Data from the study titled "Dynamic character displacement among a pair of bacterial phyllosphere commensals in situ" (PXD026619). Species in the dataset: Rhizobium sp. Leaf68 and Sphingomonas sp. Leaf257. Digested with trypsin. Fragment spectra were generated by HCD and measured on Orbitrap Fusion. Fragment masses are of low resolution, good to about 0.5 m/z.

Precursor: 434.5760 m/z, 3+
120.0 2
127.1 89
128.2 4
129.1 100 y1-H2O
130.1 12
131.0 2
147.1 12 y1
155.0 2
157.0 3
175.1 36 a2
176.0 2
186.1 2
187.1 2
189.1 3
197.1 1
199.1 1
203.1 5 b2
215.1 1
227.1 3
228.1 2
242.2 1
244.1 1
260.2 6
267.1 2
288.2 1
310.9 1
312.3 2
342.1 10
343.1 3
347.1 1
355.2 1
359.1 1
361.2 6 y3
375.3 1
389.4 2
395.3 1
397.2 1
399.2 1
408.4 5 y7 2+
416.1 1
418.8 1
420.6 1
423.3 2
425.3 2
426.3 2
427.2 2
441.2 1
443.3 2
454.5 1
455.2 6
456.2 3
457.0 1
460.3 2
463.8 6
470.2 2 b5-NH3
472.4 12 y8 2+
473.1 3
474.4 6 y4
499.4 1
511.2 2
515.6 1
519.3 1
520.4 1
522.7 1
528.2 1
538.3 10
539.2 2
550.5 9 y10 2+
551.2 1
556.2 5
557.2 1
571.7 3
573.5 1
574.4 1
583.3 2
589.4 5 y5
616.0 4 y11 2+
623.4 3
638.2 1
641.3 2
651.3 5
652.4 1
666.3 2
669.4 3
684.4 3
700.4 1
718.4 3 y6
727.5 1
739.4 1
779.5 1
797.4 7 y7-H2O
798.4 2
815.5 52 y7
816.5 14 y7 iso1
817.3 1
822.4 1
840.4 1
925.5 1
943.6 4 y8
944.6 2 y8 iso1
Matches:
1. AMGVKPEDLTLK (prob. 0.99)
Modified residues: none; Calculated mass: 1300.7061 Da; Intensity explained: 51%; Bond coverage: 9 of 11; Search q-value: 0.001; Protein match: Xanthine dehydrogenase family protein molybdopterin-binding subunit (N4G62_02770, A0ABU5LM02); Measured neutral mass: 1300.706 Da